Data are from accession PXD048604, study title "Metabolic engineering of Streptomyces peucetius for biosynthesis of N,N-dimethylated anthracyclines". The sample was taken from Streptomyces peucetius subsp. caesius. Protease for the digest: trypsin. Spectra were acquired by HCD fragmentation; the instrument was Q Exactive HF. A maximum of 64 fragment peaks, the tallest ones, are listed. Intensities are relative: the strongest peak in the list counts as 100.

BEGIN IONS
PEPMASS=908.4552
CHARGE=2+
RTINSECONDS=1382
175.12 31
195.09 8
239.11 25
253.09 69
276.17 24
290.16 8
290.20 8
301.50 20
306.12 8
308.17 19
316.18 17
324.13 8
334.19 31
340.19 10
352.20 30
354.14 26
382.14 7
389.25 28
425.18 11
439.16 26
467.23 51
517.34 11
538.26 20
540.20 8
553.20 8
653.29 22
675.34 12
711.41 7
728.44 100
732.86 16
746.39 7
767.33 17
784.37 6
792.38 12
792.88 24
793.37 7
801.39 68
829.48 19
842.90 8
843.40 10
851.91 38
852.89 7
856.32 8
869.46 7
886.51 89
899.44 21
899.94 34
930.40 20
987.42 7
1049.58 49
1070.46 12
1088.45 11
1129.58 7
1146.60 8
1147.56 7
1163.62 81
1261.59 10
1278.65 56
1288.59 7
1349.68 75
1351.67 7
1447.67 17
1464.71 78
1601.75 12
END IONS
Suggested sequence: ITHDADNYGTPNKLTR (confident)
PTMs: none
Chemical formula: C77H122N24O27
Theoretical neutral mass: 1814.8911 Da
Intensity explained: 87%
Bond coverage: 14 of 15
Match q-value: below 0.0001
Peak identities: 175.12 -> y1, 239.11 -> int TH, 253.09 -> int HD, 276.17 -> y2, 324.13 -> int HDA, 334.19 -> b3-H2O, 352.20 -> b3, 354.14 -> int THD, 389.25 -> y3, 425.18 -> int THDA, 439.16 -> int HDAD, 467.23 -> b4, 517.34 -> y4, 538.26 -> b5, 653.29 -> b6, 675.34 -> y12^2, 711.41 -> y6-NH3, 728.44 -> y6, 732.86 -> y13^2, 767.33 -> b7, 792.38 -> y14-H2O^2, 792.88 -> y14-NH3^2, 801.39 -> y14^2, 829.48 -> y7, 842.90 -> y15-H2O^2, 843.40 -> y15-NH3^2, 851.91 -> y15^2, 886.51 -> y8, 899.44 -> p-H2O^2, 899.94 -> p-NH3^2, 930.40 -> b8, 987.42 -> b9, 1049.58 -> y9, 1070.46 -> b10-H2O, 1088.45 -> b10, 1146.60 -> y10-NH3, 1163.62 -> y10, 1278.65 -> y11, 1349.68 -> y12, 1447.67 -> y13-NH3, 1464.71 -> y13, 1601.75 -> y14